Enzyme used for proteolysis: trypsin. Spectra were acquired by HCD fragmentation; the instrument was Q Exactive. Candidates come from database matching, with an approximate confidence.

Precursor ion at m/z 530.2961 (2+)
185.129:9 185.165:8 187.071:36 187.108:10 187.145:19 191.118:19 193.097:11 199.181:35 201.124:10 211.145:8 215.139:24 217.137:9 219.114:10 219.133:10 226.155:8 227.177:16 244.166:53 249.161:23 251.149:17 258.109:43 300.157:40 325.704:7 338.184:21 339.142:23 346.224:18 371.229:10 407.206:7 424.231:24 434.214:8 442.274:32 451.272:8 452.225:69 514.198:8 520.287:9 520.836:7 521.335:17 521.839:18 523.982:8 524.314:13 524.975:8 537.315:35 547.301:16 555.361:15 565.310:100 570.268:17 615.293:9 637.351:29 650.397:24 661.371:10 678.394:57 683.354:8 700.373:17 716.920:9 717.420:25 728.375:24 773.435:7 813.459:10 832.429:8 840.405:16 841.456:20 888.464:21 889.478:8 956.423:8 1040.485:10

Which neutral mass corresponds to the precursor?
It comes to 1058.578 Da, via (m/z − 1.00728) × 2.

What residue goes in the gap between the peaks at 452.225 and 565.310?
The gap comes to 113.085. The residue that fits is leucine or isoleucine (L/I), residue mass 113.084.

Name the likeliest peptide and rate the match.
1. INSHLLYIS [very likely]

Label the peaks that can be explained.
m/z 565.31: b5+
m/z 452.23: b4+
m/z 678.39: b6+
m/z 537.32: a5+
m/z 424.23: a4+
m/z 650.40: a6+
m/z 339.14: internal-NSH
m/z 338.18: internal-SHL
m/z 841.46: b7+
m/z 547.30: b5-H2O+
m/z 661.37: b6-NH3+
m/z 813.46: a7+
m/z 201.12: y2-H2O+
m/z 219.13: y2+
m/z 434.21: b4-H2O+

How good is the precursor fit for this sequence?
Calculated m/z: 530.2953; error: +1.5 ppm.

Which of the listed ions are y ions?
y2.